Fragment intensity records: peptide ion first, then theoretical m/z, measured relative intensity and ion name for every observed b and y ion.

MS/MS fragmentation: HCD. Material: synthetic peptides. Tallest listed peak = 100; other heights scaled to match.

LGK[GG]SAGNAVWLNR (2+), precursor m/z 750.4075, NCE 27
175.119	10	y1
289.162	15	y2
402.246	25	y3
413.251	50	b3
500.283	12	b4
571.320	20	b5
588.325	57	y4
628.341	5	b6
665.355	31	y11^2+
687.394	19	y5
693.865	28	y12^2+
742.384	17	b7
758.431	18	y6
813.421	8	b8
872.474	14	y7
912.490	21	b9
929.495	57	y8
1000.532	52	y9
1087.564	100	y10
1098.569	9	b10
1211.653	5	b11

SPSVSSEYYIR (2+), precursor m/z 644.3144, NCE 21
175.119	7	y1
185.092	22	b2
272.124	13	b3
288.203	5	y2
371.193	21	b4
372.190	2	y5^2+
451.266	7	y3
458.225	13	b5
459.222	4	y7^2+
545.257	1	b6
552.272	8	y9^2+
600.798	33	y10^2+
614.330	11	y4
674.299	4	b7
743.372	9	y5
830.404	27	y6
837.362	3	b8
917.436	100	y7
1000.426	2	b9
1016.505	17	y8
1103.537	30	y9
1113.510	3	b10

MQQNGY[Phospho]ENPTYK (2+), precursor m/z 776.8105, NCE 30
147.113	20	y1
260.106	100	b2
310.176	36	y2
388.165	31	b3
411.224	12	y3
502.208	9	b4
508.277	99	y4
622.320	28	y5
647.261	10	y10^2+
751.362	18	y6
994.392	19	y7
1045.344	7	b8
1051.413	69	y8
1165.456	63	y9
1293.515	10	y10

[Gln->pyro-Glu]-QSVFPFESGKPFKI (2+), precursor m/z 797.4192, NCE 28
260.197	11	y2
298.140	11	b3
407.265	2	y3
445.208	19	b4
504.318	25	y4
526.792	3	y9^2+
542.261	3	b5
575.319	100	y10^2+
632.413	2	y5
648.853	27	y11^2+
689.329	3	b6
689.434	6	y6
698.387	1	y12^2+
776.466	21	y7
818.372	2	b7
905.509	14	y8
1052.578	12	y9
1149.630	68	y10
1296.699	2	y11

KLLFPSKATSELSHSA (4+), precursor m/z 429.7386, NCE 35
177.087	14	y2
242.186	16	b2
257.635	18	y5^2+
314.146	47	y3
355.270	90	b3
401.178	100	y4
405.539	6	y12^3+
492.256	1	y14^3+
493.805	4	b9^2+
502.339	59	b4
514.262	46	y5
515.762	5	y10^2+
559.278	8	y11^2+
599.392	1	b5
601.843	3	b11^2+
607.804	11	y12^2+
643.305	5	y6
686.424	5	b6
730.337	4	y7
831.384	5	y8
902.421	5	y9

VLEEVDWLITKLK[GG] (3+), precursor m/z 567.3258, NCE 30
213.160	32	b2
261.156	19	y1
342.202	7	b3
358.737	6	y5^2+
374.240	27	y2
471.245	13	b4
502.335	25	y3
570.313	3	b5
603.382	100	y4
685.340	17	b6
716.466	92	y5
744.409	4	y11^2+
829.551	26	y6
871.420	18	b7
984.504	8	b8
1015.630	7	y7
1130.657	6	y8

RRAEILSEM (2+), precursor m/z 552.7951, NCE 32
150.058	34	y1
257.148	28	b4^2+
279.101	7	y2
313.690	14	b5^2+
366.133	6	y3
370.232	27	b6^2+
413.748	30	b7^2+
478.270	100	b8^2+
479.217	4	y4
513.289	4	b4
626.373	7	b5
739.457	10	b6
792.381	4	y7
826.489	6	b7
948.482	3	y8
955.532	6	b8

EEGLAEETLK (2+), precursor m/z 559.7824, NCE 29
147.113	6	y1
259.092	10	b2
260.197	5	y2
316.114	6	b3
345.687	1	y6^2+
361.245	8	y3
402.229	2	y7^2+
490.287	14	y4
500.235	1	b5
619.330	35	y5
690.367	100	y6
803.451	6	y7
860.472	42	y8
989.515	2	y9

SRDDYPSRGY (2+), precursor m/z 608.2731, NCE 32
182.081	12	y1
239.103	11	y2
244.140	9	b2
359.167	15	b3
474.194	100	b4
482.236	3	y4
489.225	26	b8^2+
517.736	7	b9^2+
564.757	3	y9^2+
579.289	55	y5
637.258	37	b5
742.352	89	y6
821.342	10	b7
857.379	20	y7
972.406	29	y8

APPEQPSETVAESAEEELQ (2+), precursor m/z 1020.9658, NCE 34
147.076	100	y1
169.097	20	b2
260.160	69	y2
266.150	4	b3
395.193	11	b4
523.251	78	b5
620.304	4	b6
707.336	7	b7
836.378	22	b8
937.426	27	b9
1036.495	66	b10
1107.532	27	b11
1236.574	26	b12
1323.606	11	b13
1394.643	6	b14
1523.686	4	b15
1781.771	4	b17

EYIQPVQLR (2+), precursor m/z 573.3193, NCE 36
175.119	7	y1
288.203	4	y2
293.113	22	b2
306.695	3	y5^2+
406.197	2	b3
416.262	6	y3
515.330	4	y4
612.383	100	y5
740.441	27	y6
853.525	16	y7

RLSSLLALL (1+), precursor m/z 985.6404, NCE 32
245.186	17	y2
270.192	17	b2
444.257	25	b4
670.425	22	b6
741.462	43	b7
854.546	100	b8

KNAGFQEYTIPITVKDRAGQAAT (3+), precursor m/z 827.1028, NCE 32
120.066	16	y1
191.103	8	y2
243.145	11	b2
262.140	2	y3
314.182	8	b3
323.669	3	b6^2+
371.204	4	b4
388.190	10	b7^2+
447.220	3	y5
459.244	10	y9^2+
469.722	7	b8^2+
508.778	4	y10^2+
518.272	17	b5
520.246	32	b9^2+
559.302	23	y11^2+
576.788	4	b10^2+
615.844	6	y12^2+
625.314	4	b11^2+
646.331	16	b6
664.370	100	y13^2+
674.358	25	y7
720.912	7	y14^2+
732.380	2	b13^2+
771.436	4	y15^2+
775.373	35	b7
789.385	43	y8
852.968	4	y16^2+
917.480	55	y9
938.437	18	b8
981.518	7	y18^2+
1016.548	28	y10
1039.484	38	b9
1045.555	3	b19^2+
1055.052	3	y19^2+
1109.584	6	b20^2+
1117.596	53	y11
1152.568	47	b10
1176.103	4	y22^2+
1230.680	13	y12
1327.733	77	y13
1440.817	2	y14

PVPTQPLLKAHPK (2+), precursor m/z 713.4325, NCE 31
147.113	3	y1
197.128	14	b2
244.166	28	y2
381.224	4	y3
395.229	1	b4
452.262	2	y4
516.322	3	y9^2+
523.287	3	b5
566.846	5	y10^2+
580.357	5	y5
615.372	100	y11^2+
664.906	4	y12^2+
693.441	3	y6
806.525	2	y7
903.577	46	y8
1031.636	3	y9
1132.684	3	y10
1182.699	3	b11
1229.736	19	y11